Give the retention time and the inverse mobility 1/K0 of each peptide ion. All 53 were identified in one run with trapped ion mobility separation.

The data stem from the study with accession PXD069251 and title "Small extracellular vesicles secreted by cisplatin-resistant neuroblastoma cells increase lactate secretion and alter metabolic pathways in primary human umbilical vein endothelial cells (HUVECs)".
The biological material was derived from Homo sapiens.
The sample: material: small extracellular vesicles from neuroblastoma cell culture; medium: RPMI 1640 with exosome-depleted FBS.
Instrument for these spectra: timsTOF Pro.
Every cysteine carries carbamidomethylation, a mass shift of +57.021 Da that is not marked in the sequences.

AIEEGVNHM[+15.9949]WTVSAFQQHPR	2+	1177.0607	26.7	1.254
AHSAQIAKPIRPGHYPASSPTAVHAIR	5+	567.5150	16.0	0.915
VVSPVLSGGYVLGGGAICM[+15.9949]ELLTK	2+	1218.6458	50.8	1.302
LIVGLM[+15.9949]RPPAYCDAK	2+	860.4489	26.8	1.133
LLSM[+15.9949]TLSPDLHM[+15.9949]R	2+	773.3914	24.8	1.053
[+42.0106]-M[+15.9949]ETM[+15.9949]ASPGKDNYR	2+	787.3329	11.6	1.037
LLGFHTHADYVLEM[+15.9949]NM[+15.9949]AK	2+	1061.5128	28.9	1.201
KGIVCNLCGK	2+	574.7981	13.6	0.888
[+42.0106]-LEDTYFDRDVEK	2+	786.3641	29.4	1.030
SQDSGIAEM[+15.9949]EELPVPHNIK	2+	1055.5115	28.9	1.197
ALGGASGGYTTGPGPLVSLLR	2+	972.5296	47.3	1.162
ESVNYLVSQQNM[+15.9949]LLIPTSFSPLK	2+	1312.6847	52.4	1.321
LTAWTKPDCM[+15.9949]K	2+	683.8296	14.3	0.970
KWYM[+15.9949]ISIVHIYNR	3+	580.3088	32.8	0.867
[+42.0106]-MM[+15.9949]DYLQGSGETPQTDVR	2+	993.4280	23.0	1.124
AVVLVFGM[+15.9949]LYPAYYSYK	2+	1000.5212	52.0	1.176
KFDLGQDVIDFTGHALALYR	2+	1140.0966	53.6	1.259
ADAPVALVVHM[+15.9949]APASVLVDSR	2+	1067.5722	38.9	1.312
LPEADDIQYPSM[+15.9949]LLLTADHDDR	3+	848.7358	42.9	1.061
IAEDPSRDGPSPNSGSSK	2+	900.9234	13.9	1.108
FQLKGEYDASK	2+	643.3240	16.9	0.957
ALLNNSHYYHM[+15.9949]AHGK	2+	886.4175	10.3	1.116
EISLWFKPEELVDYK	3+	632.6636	48.2	0.847
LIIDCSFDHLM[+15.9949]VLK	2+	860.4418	41.9	1.133
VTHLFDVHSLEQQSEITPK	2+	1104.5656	33.1	1.287
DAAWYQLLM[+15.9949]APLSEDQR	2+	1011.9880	53.4	1.167
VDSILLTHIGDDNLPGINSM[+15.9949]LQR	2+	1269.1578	43.6	1.333
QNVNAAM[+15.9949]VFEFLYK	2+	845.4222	49.6	1.082
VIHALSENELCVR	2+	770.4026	24.9	1.037
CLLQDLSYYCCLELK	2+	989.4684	50.0	1.157
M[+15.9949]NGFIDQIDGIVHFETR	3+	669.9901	47.7	0.922
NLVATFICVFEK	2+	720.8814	56.6	0.999
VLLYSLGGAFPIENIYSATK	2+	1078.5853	55.3	1.208
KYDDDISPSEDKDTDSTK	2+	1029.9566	11.5	1.150
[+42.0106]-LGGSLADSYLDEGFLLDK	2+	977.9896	54.8	1.171
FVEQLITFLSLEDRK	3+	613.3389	52.6	0.894
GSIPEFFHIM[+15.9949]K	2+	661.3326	34.4	0.976
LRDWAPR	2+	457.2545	13.2	0.801
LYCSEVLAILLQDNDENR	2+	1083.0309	52.9	1.208
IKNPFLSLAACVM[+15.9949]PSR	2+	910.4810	41.8	1.114
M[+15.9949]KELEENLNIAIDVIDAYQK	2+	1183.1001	48.3	1.273
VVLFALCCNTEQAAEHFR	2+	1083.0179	39.8	1.282
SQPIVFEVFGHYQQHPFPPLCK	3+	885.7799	45.3	1.062
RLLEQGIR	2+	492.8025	14.0	0.845
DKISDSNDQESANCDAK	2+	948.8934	9.6	1.073
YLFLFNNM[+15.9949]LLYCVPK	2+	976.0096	55.8	1.153
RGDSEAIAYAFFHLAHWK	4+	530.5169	44.4	0.801
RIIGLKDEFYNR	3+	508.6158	22.7	0.822
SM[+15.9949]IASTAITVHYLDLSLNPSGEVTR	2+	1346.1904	44.2	1.401
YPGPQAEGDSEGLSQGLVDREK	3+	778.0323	25.7	1.011
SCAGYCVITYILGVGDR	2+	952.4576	54.8	1.126
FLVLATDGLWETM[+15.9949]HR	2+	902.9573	42.6	1.198
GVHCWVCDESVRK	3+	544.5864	14.4	0.806